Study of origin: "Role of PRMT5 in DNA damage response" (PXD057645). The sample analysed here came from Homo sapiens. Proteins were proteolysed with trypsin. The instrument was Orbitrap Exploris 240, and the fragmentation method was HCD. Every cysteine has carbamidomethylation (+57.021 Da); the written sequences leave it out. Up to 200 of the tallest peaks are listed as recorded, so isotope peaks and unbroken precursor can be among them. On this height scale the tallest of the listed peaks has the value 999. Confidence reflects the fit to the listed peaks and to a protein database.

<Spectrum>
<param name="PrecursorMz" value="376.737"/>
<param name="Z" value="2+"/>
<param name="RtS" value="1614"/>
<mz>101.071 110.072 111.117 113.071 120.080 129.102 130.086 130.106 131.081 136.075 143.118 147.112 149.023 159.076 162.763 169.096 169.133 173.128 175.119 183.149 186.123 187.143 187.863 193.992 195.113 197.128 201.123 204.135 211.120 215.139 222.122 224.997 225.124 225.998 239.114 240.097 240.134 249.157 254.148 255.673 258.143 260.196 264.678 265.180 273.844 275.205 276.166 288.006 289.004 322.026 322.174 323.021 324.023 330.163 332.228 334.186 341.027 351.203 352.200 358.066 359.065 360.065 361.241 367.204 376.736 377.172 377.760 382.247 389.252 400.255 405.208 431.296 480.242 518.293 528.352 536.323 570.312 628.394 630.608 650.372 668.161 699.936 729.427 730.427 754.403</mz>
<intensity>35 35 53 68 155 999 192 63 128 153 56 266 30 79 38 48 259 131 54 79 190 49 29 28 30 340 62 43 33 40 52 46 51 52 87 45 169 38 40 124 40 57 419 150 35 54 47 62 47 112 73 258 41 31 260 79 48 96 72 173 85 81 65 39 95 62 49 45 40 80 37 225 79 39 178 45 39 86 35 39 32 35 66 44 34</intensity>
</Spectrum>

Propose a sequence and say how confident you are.
[Gln->pyro-Glu]-QLPVGKK (prob. 95%)

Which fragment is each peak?
y(1) 147.11
y(2) 275.21
y(3) 332.23
y(4) 431.30
y(5) 528.35
y(5) 2+ 264.68
b(2) 225.12
b(3) 322.17
y(1)-H2O 129.10
y(1)-NH3 130.09
a(2) 197.13
parent 2+ 376.74
int PVG 254.15
Q immonium 101.07
y(1)-H2O isotope 130.11
y(5) 2+ isotope 265.18